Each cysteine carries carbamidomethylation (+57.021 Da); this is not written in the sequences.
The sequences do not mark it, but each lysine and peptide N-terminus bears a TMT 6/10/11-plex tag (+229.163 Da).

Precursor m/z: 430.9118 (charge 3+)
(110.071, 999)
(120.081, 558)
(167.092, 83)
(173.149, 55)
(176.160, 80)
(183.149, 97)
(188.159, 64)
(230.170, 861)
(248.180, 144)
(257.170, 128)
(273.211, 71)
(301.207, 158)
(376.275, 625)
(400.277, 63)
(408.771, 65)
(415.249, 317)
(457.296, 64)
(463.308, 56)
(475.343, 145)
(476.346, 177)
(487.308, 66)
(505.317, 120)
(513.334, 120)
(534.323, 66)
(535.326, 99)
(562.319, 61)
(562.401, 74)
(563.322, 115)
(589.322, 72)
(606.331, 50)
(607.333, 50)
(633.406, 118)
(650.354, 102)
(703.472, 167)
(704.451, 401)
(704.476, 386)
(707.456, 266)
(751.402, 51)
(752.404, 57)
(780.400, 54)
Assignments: H immonium 110.07; F immonium 120.08; intact tag 230.17; y2^2 257.17; a1 273.21; b1 301.21; y1 376.28; b2 415.25; y2 513.33; a3 534.32; b3 562.32
Putative peptide: ANFSEHK, good, 95%
Mods: only the fixed ones | Explained intensity: 54% | Protein's organism: Drosophila melanogaster | Residues whose order the peaks leave open: S4-E5

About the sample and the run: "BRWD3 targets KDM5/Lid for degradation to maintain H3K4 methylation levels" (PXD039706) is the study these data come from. Material from Drosophila melanogaster was analysed. Protease: trypsin. Instrument used: Orbitrap Fusion. Fragmentation used: HCD.